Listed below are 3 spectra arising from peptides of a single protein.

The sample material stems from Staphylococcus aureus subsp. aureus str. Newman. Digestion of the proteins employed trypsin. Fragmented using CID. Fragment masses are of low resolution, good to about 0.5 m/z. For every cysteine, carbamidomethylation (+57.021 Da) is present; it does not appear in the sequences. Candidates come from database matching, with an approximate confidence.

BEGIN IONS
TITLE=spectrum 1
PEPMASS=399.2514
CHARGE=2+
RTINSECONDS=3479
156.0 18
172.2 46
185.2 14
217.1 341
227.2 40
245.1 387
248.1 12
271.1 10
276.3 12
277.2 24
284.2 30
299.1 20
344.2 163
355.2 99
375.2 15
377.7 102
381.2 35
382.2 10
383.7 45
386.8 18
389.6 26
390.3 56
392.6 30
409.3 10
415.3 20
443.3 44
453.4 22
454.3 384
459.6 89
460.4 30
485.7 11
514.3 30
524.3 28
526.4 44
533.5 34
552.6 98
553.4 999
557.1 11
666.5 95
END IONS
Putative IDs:
- MLVVAVR(+10) (almost certain, 99%)
Assigned peaks:
185.2,y1
217.1,a2
227.2,b2-18
245.1,b2
277.2,y5^2
284.2,y2
344.2,b3
355.2,y3
390.3,parent-18^2
415.3,a4
443.3,b4
454.3,y4
514.3,b5
553.4,y5
666.5,y6

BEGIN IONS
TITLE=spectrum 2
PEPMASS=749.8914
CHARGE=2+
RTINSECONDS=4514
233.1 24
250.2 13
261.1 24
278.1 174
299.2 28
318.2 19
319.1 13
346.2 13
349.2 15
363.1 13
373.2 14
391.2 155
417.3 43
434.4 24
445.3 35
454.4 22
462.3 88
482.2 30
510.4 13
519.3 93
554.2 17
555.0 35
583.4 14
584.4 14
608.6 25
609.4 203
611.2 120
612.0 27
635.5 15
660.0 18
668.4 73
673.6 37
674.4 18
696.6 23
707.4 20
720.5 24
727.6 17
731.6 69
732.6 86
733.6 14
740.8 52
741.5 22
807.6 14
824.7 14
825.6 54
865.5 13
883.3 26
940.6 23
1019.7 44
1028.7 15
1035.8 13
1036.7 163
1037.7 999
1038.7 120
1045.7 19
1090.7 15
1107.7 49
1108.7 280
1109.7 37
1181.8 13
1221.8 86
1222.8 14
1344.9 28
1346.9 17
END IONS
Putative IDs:
- YNLAPDELEK(+8)YK(+8) (almost certain, 99%)
Assigned peaks:
261.1,b2-17
278.1,b2
391.2,b3
434.4,a4
445.3,b4-17
454.4,y3
462.3,b4
519.3,y8^2
555.0,y9^2
583.4,y4
611.2,y10^2
668.4,y11^2
696.6,y5
825.6,y6
940.6,y7
1019.7,y8-18
1037.7,y8
1038.7,y8+i
1108.7,y9
1109.7,y9+i
1221.8,y10
1222.8,y10+i
1344.9,b11

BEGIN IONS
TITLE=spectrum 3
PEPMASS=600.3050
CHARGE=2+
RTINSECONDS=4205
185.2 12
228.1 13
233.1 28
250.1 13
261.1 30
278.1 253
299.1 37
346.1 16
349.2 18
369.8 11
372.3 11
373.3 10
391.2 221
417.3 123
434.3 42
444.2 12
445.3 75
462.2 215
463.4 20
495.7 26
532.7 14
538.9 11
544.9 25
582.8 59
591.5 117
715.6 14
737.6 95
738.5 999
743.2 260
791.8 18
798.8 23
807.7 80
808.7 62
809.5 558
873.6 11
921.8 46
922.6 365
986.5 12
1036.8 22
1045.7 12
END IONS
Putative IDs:
- YNLAPDELEK(+8) (almost certain, 99%)
Assigned peaks:
261.1,b2-17
278.1,b2
391.2,b3
434.3,a4
445.3,b4-17
462.2,b4
463.4,b4+i
591.5,parent-18^2
738.5,y6
809.5,y7
922.6,y8
1036.8,y9

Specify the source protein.
UPF0355 protein SAV0387 (SAV0387, Q99WJ2).

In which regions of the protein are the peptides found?
YNLAPDELEK (78-87), YNLAPDELEKYK (78-89), MLVVAVR (97-103).

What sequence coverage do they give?
Coverage: 19 of 135 residues, 14%.